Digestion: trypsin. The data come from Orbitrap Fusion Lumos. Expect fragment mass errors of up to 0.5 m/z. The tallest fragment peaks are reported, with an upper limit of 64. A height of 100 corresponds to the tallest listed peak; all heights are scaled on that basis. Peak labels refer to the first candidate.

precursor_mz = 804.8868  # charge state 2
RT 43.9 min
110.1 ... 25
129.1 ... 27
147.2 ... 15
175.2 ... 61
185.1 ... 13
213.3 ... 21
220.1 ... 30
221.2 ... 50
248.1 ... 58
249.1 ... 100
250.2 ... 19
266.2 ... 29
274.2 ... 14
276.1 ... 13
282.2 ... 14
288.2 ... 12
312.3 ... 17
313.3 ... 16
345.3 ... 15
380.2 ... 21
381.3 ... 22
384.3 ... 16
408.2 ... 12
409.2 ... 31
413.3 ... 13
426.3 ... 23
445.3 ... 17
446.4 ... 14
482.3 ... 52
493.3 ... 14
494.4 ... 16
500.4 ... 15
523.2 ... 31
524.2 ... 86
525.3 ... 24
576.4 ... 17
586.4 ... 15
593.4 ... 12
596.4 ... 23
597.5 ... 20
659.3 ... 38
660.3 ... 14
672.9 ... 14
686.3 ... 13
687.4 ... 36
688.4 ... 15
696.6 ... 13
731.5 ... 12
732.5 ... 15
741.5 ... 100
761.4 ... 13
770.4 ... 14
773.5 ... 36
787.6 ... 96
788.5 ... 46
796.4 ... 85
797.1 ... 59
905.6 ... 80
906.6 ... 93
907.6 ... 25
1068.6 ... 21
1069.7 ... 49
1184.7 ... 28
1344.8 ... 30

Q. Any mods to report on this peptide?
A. Yes, it bears carbamidomethylation on C3.

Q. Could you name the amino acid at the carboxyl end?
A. Arginine, symbol R.

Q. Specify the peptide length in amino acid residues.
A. 13 residues.

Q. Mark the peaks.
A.
y(1) +R: 175.2
y(2) +V: 274.2
y(3) +A: 345.3
y(4) +H: 482.3
y(5) +N: 596.4
y(8) +PLV: 905.6
y(9) +Y: 1068.6
b(2) +QH: 266.2
b(3) +C(+57.02): 426.3
b(2)-H2O: 248.1
b(2)-NH3: 249.1
b(3)-H2O: 408.2
b(3)-NH3: 409.2
b(4)-H2O: 523.2
b(4)-NH3: 524.2
b(5)-H2O: 686.3
b(5)-NH3: 687.4
imm. H: 110.1
b(4)-NH3 M+1: 525.3
b(5)-NH3 M+1: 688.4

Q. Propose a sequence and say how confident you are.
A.
#1 QHC(+57.02)DYPLVNHAVR [confident]

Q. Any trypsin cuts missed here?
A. Missed sites: 0.

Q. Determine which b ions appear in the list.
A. b2 and b3.

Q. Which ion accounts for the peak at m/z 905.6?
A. Identity of m/z 905.6: y(8) - the last 8 residues (PLVNHAVR), charge 1+.

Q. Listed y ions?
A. y1, y2, y3, y4, y5, y8 and y9.